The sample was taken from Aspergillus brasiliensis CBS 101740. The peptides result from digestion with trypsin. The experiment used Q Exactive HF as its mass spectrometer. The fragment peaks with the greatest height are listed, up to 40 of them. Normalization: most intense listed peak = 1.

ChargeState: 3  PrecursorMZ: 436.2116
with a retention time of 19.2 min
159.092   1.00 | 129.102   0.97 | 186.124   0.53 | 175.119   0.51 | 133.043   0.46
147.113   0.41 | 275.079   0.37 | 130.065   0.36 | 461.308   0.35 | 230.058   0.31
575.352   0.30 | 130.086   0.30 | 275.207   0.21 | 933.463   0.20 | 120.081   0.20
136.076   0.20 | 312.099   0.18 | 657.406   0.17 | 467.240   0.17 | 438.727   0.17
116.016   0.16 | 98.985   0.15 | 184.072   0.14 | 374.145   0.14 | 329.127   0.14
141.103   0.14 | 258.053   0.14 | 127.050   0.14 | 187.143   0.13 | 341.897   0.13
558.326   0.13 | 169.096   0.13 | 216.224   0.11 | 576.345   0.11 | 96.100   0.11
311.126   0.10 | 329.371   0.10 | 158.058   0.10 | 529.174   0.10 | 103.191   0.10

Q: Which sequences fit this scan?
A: C(cam)NVGDWNSVKK - 99%

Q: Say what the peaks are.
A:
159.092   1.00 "W immonium" | 129.102   0.97 "y1-18" | 186.124   0.53 "n/a" | 175.119   0.51 "n/a" | 133.043   0.46 "a1"
147.113   0.41 "y1" | 275.079   0.37 "b2" | 130.065   0.36 "n/a" | 461.308   0.35 "y4" | 230.058   0.31 "n/a"
575.352   0.30 "y5" | 130.086   0.30 "y1-17" | 275.207   0.21 "y2" | 933.463   0.20 "y8" | 120.081   0.20 "n/a"
136.076   0.20 "n/a" | 312.099   0.18 "n/a" | 657.406   0.17 "n/a" | 467.240   0.17 "y8^2" | 438.727   0.17 "y7^2"
116.016   0.16 "n/a" | 98.985   0.15 "n/a" | 184.072   0.14 "n/a" | 374.145   0.14 "b3" | 329.127   0.14 "n/a"
141.103   0.14 "n/a" | 258.053   0.14 "b2-17" | 127.050   0.14 "n/a" | 187.143   0.13 "n/a" | 341.897   0.13 "n/a"
558.326   0.13 "y5-17" | 169.096   0.13 "n/a" | 216.224   0.11 "n/a" | 576.345   0.11 "n/a" | 96.100   0.11 "n/a"
311.126   0.10 "n/a" | 329.371   0.10 "n/a" | 158.058   0.10 "n/a" | 529.174   0.10 "b5-17" | 103.191   0.10 "n/a"